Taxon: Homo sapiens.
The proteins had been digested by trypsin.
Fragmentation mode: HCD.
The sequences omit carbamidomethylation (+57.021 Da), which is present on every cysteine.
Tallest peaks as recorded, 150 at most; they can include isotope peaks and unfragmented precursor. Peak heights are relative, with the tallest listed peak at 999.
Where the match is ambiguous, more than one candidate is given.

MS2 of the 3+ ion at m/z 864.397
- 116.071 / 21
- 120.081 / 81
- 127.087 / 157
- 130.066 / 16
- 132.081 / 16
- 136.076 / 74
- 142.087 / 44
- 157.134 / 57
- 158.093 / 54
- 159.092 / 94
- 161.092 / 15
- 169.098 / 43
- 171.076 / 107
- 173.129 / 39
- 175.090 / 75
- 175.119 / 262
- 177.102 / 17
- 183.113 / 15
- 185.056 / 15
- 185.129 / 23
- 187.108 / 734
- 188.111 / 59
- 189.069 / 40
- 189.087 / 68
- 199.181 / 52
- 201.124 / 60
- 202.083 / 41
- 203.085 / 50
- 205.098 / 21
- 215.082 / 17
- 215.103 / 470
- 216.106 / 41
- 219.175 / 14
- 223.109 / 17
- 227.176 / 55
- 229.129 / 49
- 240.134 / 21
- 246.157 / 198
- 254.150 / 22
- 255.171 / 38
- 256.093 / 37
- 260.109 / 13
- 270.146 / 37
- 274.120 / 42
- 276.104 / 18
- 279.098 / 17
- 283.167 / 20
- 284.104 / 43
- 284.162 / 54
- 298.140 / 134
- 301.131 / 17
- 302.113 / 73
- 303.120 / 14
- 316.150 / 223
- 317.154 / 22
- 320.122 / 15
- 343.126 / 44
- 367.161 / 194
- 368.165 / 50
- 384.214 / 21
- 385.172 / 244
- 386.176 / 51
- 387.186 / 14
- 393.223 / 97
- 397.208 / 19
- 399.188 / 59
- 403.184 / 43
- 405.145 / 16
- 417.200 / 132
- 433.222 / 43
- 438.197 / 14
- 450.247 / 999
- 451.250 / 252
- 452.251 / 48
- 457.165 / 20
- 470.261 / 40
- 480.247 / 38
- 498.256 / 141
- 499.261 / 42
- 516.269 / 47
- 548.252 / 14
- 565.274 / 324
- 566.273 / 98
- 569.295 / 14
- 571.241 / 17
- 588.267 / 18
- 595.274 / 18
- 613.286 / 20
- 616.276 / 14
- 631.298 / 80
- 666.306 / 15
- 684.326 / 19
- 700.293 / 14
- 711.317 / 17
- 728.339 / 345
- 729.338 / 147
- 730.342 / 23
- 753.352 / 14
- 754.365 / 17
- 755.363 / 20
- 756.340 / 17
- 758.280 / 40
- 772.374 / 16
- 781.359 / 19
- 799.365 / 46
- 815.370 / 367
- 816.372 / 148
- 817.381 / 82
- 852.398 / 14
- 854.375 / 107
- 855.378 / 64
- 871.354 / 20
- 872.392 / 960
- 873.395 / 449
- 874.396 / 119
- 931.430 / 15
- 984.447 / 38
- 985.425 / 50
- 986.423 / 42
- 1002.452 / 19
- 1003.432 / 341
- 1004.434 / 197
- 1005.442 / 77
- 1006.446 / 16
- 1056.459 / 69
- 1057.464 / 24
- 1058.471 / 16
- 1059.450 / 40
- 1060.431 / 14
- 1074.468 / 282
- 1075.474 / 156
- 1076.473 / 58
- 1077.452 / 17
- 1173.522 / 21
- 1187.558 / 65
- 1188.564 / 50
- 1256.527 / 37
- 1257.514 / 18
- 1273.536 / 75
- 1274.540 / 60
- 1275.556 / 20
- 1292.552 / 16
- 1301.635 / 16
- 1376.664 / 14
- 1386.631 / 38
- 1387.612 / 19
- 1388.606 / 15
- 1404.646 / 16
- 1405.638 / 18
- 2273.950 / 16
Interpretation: DVTSLDWNSDGTLLAMGSYDGFAR
Conf.: confident
Alternative assignments: -
Modified residues: none
Matched intensity: 86%
Backbone bonds with an ion: 16 of 23
Measured neutral mass: 2590.169 Da
Residues whose order the peaks leave open: D1-V2, W7-L13
Peaks accounted for:
* 175.119 = y1
* 246.157 = y2
* 393.223 = y3
* 450.247 = y4
* 565.274 = y5
* 728.339 = y6
* 815.370 = y7
* 872.392 = y8
* 1003.432 = y9
* 1074.468 = y10
* 1187.558 = y11
* 215.103 = b2
* 316.150 = b3
* 403.184 = b4
* 516.269 = b5
* 631.298 = b6
* 1404.646 = b13
* 158.093 = y1-NH3
* 229.129 = y2-NH3
* 433.222 = y4-NH3
* 548.252 = y5-NH3
* 711.317 = y6-NH3
* 399.188 = y7-H2O^2
* 854.375 = y8-H2O
* 985.425 = y9-H2O
* 1056.459 = y10-H2O
* 298.140 = b3-H2O
* 385.172 = b4-H2O
* 498.256 = b5-H2O
* 613.286 = b6-H2O
* 799.365 = b7-H2O
* 1273.536 = b12-H2O
* 1386.631 = b13-H2O
* 1387.612 = b13-NH3
* 187.108 = a2
* 157.134 = LA-CO internal
* 161.092 = TS-CO internal
* 171.076 = TS-H2O internal
* 173.129 = VT-CO internal
* 175.090 = AM-CO internal
* 177.102 = GF-CO internal
* 183.113 = VT-H2O internal
* 185.129 = LA internal
* 189.069 = MG internal
* 189.087 = TS internal
* 199.181 = LL-CO internal
* 201.124 = VT internal
* 202.083 = NS internal
* 203.085 = AM internal
* 205.098 = GF internal
* 227.176 = LL internal
* 260.109 = AMG internal
* 274.120 = DW-CO internal
* 276.104 = MGS internal
* 279.098 = YD internal
* 301.131 = WN internal
* 302.113 = DW internal
* 320.122 = DGF internal
* 387.186 = DGTL internal
* 417.200 = TSLD internal
* 120.081 = Imm-F
* 136.076 = Imm-Y
* 159.092 = Imm-W
* 188.111 = a2 iso1
* 216.106 = b2 iso1
* 317.154 = b3 iso1
* 386.176 = b4-H2O iso1
* 451.250 = y4 iso1
* 452.251 = y4 iso2
* 499.261 = b5-H2O iso1
* 566.273 = y5 iso1
* 729.338 = y6 iso1
* 730.342 = y6 iso2
* 816.372 = y7 iso1
* 817.381 = y7 iso2
* 855.378 = y8-H2O iso1
* 873.395 = y8 iso1
* 874.396 = y8 iso2
* 986.423 = y9-H2O iso1
* 1004.434 = y9 iso1
* 1005.442 = y9 iso2
* 1006.446 = y9 iso3
* 1057.464 = y10-H2O iso1
* 1058.471 = y10-H2O iso2
* 1075.474 = y10 iso1
* 1076.473 = y10 iso2
* 1188.564 = y11 iso1
* 1274.540 = b12-H2O iso1
* 1388.606 = b13-NH3 iso1
* 1405.638 = b13 iso1